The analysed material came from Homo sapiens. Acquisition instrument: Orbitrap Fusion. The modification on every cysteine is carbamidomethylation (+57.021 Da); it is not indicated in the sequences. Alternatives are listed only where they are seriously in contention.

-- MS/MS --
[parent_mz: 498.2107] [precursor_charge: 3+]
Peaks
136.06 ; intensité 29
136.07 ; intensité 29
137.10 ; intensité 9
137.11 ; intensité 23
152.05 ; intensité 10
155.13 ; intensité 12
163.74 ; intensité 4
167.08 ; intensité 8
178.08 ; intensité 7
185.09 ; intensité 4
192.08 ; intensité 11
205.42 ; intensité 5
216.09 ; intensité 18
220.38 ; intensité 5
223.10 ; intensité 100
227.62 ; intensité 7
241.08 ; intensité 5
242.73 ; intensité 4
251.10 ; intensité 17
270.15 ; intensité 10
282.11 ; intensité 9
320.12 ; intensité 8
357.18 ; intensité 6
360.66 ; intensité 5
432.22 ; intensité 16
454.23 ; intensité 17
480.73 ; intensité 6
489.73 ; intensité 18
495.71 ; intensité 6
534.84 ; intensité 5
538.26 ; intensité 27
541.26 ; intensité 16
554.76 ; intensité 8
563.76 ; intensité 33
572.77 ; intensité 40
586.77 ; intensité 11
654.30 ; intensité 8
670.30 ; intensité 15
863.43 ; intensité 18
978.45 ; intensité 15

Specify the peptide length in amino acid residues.
Length: 13 residues.

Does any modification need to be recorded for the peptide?
Yes - phosphorylation on S3, a heavy SILAC label on K7 and a heavy SILAC label on K13.

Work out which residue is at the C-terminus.
Residue: lysine (K).

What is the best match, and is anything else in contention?
SYS[Phospho]PDGK[Label:13C(6)15N(2)]ESPSDK[Label:13C(6)15N(2)] (confident)

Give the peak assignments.
y1 (155.13), y2 (270.15), y3 (357.18), y4 (454.23), y4++ (227.62), y5 (541.26), y6 (670.30), y8 (863.43), y8++ (432.22), y9 (978.45), y9++ (489.73), y10++ (538.26), b2 (251.10), y1-H2O (137.11), y9-H2O++ (480.73), y11-H3PO4++ (572.77), y12-H3PO4++ (654.30), b3-H3PO4 (320.12), a2 (223.10), SP-H2O internal (167.08), SP internal (185.09), immonium Y (136.07)

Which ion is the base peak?
For m/z 223.10, the assignment is a2: the first 2 residues (SY), charge 1+, minus CO.

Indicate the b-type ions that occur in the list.
b2.

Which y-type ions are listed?
y1, y2, y3, y4, y5, y6, y8, y9 and y10.

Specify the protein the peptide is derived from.
Matrin-3 (MATR3, P43243), residues 596 to 608.